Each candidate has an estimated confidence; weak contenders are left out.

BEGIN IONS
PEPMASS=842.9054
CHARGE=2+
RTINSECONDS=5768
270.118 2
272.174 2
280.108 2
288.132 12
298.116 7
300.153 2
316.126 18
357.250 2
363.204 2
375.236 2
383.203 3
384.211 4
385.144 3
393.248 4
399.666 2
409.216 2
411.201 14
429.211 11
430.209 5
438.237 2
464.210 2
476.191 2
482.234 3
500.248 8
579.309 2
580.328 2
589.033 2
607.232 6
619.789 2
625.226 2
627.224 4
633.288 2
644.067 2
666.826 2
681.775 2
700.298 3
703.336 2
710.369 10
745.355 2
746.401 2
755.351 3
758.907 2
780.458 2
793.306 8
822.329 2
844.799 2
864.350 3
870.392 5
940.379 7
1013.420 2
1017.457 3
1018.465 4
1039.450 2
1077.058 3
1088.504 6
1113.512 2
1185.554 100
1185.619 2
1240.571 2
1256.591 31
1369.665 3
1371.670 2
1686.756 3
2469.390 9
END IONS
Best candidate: EWIAPAFC(+57.02)MWFVK [0.99]
PTMs: carbamidomethylation on C8; Elemental formula: C83H113N17O17S2; Mass error: +1.2 ppm; Bonds covered: 8 of 12; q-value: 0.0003; Source protein: Carboxypeptidase B2 (cpb2, A0A6P6JKI6); Location: 185-197; Observed mass: 1683.796 Da; Residues the ladder does not order: E1-W2, M9-W10, F11-K13
Assignments: 1185.554: y9, 1256.591: y10, 316.126: b2, 411.201: b3-H2O, 288.132: a2, 429.211: b3, 710.369: y5, 500.248: b4, 298.116: b2-H2O, 1088.504: y8, 607.232: int. PAFC(+57.02)M, 870.392: y6, 393.248: y3, 1017.457: y7, 482.234: b4-H2O, 1369.665: y11, 625.226: int. FC(+57.02)MW, 476.191: int. PAFC(+57.02), 375.236: y3-H2O

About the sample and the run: The protease here was trypsin. Recorded on timsTOF Pro.